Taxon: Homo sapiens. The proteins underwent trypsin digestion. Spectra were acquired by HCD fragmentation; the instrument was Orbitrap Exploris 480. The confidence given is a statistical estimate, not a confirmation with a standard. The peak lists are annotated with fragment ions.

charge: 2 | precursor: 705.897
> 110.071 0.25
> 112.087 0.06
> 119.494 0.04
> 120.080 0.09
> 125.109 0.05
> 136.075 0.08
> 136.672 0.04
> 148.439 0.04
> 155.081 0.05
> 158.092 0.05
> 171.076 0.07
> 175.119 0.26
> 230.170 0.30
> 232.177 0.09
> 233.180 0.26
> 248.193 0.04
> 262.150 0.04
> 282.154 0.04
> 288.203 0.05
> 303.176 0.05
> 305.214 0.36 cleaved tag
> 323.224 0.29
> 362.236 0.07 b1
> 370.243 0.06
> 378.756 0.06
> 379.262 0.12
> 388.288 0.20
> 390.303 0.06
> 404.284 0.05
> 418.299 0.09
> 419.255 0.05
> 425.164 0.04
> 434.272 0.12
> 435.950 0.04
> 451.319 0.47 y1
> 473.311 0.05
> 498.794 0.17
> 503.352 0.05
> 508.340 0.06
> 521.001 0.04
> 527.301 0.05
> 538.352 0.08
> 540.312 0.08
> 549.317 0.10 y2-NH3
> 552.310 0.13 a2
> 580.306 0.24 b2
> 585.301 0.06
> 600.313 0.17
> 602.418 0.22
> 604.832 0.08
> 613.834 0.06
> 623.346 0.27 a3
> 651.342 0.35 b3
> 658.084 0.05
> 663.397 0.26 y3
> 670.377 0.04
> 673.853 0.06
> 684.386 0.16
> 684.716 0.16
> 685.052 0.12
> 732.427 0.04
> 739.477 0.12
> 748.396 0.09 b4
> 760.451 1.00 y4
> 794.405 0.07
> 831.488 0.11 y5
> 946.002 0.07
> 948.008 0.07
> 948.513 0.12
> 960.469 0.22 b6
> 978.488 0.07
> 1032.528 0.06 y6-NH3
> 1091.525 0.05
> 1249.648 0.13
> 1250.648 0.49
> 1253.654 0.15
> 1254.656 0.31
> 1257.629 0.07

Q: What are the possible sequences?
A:
* [+304.2071]-GW[+31.9898]APPDK[+304.2071] | 0.90

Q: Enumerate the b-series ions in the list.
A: b1, b2, b3, b4 and b6.

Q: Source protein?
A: Metalloproteinase inhibitor 3 (TIMP3, P35625), residues 197 to 203.

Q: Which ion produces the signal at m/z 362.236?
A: m/z: 362.236 | Ion: b1 | Description: the first residue (G), charge 1+

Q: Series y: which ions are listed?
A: y1, y3, y4 and y5.